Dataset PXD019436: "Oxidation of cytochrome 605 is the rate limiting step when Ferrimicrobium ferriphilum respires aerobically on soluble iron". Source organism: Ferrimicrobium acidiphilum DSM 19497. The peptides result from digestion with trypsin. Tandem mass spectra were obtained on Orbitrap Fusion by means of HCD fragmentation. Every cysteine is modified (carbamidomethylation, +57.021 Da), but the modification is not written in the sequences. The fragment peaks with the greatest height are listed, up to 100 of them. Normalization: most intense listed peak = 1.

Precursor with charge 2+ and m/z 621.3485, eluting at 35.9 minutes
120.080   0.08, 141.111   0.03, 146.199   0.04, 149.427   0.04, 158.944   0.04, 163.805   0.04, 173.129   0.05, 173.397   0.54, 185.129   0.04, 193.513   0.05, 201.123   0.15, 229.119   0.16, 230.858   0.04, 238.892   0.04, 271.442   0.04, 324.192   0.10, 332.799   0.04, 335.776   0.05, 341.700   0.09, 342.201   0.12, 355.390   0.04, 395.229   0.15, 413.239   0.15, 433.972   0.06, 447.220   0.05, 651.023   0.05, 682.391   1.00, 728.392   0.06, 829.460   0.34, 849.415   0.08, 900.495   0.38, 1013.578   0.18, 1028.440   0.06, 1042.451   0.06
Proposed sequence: EVIAFPALRPE (99%)
Mods: none | Formula: C58H92N14O16 | Error: +0.7 ppm | Bonds covered: 5 of 10 | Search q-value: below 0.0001 | Protein: Lysine--tRNA ligase (lysS, A0A0D8FV51) | Cleavage: one end was not made by the enzyme
Peak annotations: y6 at 682.391, y6^2 at 341.700, y7 at 829.460, y8 at 900.495, y9 at 1013.578, b2 at 229.119, b3 at 342.201, b4 at 413.239, b7 at 728.392, b3-18 at 324.192, b4-18 at 395.229, a2 at 201.123, internal IA at 185.129, immonium F at 120.080